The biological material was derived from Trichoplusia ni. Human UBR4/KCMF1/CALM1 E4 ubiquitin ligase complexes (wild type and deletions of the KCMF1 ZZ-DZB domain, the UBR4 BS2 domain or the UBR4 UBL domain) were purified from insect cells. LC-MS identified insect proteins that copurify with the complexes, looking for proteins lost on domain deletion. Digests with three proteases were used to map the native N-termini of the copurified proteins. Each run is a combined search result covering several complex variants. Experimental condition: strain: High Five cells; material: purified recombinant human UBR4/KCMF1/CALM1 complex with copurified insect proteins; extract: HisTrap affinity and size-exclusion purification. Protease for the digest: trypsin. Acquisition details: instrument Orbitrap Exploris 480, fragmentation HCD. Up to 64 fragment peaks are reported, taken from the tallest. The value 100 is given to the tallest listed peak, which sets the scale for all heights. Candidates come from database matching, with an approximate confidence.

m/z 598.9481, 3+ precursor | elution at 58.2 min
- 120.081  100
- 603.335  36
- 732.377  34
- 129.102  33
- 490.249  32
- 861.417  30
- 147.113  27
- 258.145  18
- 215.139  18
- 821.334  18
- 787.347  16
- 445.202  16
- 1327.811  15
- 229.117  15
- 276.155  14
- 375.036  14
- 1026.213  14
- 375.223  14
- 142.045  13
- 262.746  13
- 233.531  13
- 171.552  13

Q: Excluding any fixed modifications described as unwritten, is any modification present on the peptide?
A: Negative.

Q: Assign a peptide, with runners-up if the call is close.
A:
1) IEKDEDGFEEIDVEK, probability 0.99

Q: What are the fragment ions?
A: imm. F 120.08 | y1-H2O 129.10 | y1 147.11 | a2 215.14 | int. ID 229.12 | y2-H2O 258.15 | y2 276.16 | y3 375.22 | y4 490.25 | y5 603.34 | y6 732.38 | b7 787.35 | y7 861.42